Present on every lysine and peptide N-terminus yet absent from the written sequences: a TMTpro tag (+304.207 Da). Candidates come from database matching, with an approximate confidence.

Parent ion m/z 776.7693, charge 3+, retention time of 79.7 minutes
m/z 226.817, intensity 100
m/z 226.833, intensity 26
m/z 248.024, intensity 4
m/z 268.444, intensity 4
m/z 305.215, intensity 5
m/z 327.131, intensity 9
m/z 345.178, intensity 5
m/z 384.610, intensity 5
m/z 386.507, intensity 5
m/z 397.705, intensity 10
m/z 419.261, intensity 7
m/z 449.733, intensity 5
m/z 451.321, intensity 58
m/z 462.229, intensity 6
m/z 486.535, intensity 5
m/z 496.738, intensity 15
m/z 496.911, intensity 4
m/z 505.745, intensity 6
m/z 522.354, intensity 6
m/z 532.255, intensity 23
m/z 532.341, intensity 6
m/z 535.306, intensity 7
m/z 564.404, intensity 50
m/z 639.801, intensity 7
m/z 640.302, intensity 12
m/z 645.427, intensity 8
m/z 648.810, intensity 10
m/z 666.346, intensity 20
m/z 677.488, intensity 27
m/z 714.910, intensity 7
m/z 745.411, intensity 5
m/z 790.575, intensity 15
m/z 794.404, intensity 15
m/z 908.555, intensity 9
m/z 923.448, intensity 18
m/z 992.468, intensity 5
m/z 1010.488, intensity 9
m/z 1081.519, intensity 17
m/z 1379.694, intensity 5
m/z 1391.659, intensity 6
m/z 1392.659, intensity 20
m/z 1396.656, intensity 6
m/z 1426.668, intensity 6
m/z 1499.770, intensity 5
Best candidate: TEMQESAQSEILILK
Probability correct: 99%
Cleavages seen: 10 of 14
Order not shown by the fragments: T1-E2, Q8-I11
Annotated peaks: y1 = 451.32, y2 = 564.40, y3 = 677.49, b3 = 666.35, b5 = 923.45, b7 = 1081.52, b4 = 794.40, y4 = 790.58, b6 = 1010.49, b2 = 535.31, tag ion = 305.22, b6-H2O = 992.47

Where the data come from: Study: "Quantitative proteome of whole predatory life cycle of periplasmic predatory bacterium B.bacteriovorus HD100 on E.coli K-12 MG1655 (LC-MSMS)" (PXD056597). Organism: Bdellovibrio bacteriovorus HD100. The sample: strain: HD100 and K-12 MG1655; material: cell pellet; genotype: wild type; medium: Ca/HEPES buffer. The proteins underwent trypsin digestion. Instrument for these spectra: Orbitrap Fusion Lumos.